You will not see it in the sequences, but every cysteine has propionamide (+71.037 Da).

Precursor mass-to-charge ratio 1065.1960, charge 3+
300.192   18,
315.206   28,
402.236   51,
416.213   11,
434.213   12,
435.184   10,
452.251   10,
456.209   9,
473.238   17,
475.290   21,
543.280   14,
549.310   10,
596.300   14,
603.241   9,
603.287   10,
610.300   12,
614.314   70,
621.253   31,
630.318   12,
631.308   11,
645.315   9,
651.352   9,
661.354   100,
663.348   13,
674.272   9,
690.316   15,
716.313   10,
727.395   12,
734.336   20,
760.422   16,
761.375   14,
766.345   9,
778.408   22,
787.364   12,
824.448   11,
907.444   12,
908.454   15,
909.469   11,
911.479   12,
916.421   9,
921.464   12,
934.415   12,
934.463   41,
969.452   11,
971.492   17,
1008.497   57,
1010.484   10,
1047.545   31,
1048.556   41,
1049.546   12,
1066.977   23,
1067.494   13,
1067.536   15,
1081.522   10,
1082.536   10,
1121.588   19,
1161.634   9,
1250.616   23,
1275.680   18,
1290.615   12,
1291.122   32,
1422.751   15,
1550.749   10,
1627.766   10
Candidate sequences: {"SLVQDAPLSDCTETIEGLELTEQTFSPAK": "probable"}
Modifications: only the fixed ones
Chemical formula: C137H221N33O52S
Monoisotopic mass: 3192.5384 Da
Explained intensity: 36%
Bonds covered: 13 of 28
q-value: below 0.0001
Species: Homo sapiens
Peak identities: 315.206 (y3) | 402.236 (y4) | 549.310 (y5) | 778.408 (y7) | 907.444 (y8) | 1008.497 (y9) | 1121.588 (y10) | 1250.616 (y11) | 1290.615 (y23++) | 300.192 (b3) | 543.280 (b5) | 614.314 (b6) | 824.448 (b8) | 911.479 (b9) | 761.375 (y7-NH3) | 596.300 (b6-H2O) | 1627.766 (b15-NH3) | 1291.122 (y23++ isotope)
Further peaks fit a co-eluting peptide: SVTQGFSFNILCVGETGIGK, charge 2, m/z 1064.54; its peaks: 416.213 (b4) | 473.238 (b5) | 475.290 (y5) | 661.354 (y7) | 760.422 (y8) | 934.463 (y9) | 1047.545 (y10)

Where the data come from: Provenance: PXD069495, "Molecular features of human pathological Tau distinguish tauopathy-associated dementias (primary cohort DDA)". Organism of origin: Homo sapiens. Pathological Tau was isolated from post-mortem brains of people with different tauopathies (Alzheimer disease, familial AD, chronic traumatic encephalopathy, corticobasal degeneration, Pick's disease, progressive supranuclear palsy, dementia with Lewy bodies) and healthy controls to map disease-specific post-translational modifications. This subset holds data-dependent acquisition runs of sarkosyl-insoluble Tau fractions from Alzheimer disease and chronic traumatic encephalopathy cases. The sample: material: cerebral cortex; clinical group: Alzheimer disease; extract: sarkosyl-insoluble fraction. Protease used: trypsin. Measured on timsTOF Pro.